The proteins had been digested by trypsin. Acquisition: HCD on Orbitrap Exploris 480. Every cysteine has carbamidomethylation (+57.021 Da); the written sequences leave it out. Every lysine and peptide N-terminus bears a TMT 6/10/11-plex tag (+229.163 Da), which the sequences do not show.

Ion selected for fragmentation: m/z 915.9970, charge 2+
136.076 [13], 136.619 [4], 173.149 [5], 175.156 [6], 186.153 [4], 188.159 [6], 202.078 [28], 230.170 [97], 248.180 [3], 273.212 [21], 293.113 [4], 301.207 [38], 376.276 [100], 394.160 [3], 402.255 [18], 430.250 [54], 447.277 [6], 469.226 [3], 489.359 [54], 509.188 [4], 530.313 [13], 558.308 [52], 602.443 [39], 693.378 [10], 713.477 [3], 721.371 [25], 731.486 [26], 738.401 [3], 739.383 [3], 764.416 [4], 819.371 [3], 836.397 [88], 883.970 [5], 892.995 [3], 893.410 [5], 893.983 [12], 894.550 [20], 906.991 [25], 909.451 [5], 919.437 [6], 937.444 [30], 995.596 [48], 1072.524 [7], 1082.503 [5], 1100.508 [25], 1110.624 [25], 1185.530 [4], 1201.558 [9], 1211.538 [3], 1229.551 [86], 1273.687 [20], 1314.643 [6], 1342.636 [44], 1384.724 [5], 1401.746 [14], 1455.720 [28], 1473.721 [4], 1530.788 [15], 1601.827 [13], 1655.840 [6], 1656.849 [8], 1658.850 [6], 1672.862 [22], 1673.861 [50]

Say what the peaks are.
376.276 is y1 +K | 489.359 is y2 +I | 602.443 is y3 +I | 731.486 is y4 +E | 894.550 is y5 +Y | 995.596 is y6 +T | 1110.624 is y7 +D | 1273.687 is y8 +Y | 1401.746 is y9 +Q | 1530.788 is y10 +E | 301.207 is b1 +A | 430.250 is b2 +E | 558.308 is b3 +Q | 721.371 is b4 +Y | 836.397 is b5 +D | 937.444 is b6 +T | 1100.508 is b7 +Y | 1229.551 is b8 +E | 1342.636 is b9 +I | 1455.720 is b10 +I | 713.477 is y4-H2O | 1384.724 is y9-NH3 | 819.371 is b5-NH3 | 919.437 is b6-H2O | 1082.503 is b7-H2O | 1211.538 is b8-H2O | 273.212 is a1 | 402.255 is a2 | 530.313 is a3 | 693.378 is a4 | 909.451 is a6 | 1201.558 is a8 | 1314.643 is a9 | 906.991 is prec-H2O(2+) | 293.113 is int(YE) | 394.160 is int(TYE) | 509.188 is int(DTYE) | 136.076 is imm. Y | 230.170 is intact tag

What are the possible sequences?
AEQYDTYEIIK (secure, 99%)